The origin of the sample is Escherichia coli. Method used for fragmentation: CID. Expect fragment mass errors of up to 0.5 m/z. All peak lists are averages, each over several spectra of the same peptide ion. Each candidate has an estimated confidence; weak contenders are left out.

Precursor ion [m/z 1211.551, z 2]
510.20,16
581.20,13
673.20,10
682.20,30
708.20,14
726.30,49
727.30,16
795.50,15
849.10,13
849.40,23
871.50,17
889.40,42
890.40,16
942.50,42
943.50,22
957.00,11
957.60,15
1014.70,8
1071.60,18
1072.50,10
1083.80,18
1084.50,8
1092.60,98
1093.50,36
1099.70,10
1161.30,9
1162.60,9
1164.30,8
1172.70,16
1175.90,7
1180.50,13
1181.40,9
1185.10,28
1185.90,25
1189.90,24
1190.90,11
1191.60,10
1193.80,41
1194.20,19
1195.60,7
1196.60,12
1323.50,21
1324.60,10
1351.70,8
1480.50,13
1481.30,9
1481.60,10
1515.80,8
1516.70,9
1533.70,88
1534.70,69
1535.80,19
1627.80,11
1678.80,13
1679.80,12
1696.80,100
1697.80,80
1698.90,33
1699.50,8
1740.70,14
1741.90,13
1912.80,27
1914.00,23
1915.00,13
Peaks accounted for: 581.20: y5 | 682.20: y6 +T | 795.50: y7 +I | 942.50: y8 +F | 1071.60: y9 +E | 1323.50: y11 +DH | 1533.70: y13 +PL | 1696.80: y14 +Y | 849.40: y14++ | 1912.80: y16 +TD | 957.00: y16++ | 1014.70: y17++ +D | 1092.60: y19++ +GV | 1161.30: y20++ +H | 510.20: b5 | 726.30: b7 +TD | 889.40: b8 +Y | 1351.70: b12 | 1480.50: b13 +E | 1627.80: b14 +F | 1740.70: b15 +I | 1191.60: y10-NH3 | 1515.80: y13-H2O | 1516.70: y13-NH3 | 1678.80: y14-H2O | 708.20: b7-H2O | 1196.60: b11-H2O | 727.30: b7 iso1 | 890.40: b8 iso1 | 943.50: y8 iso1 | 1072.50: y9 iso1 | 1324.60: y11 iso1 | 1481.30: b13 iso1 | 1534.70: y13 iso1 | 1697.80: y14 iso1 | 1914.00: y16 iso1
Peptide call: THGVDTDYPLDHEFITGGEYR
Match confidence: almost certain
Formula: C107H152N28O37; Matched intensity: 68%; Bond coverage: 12 of 20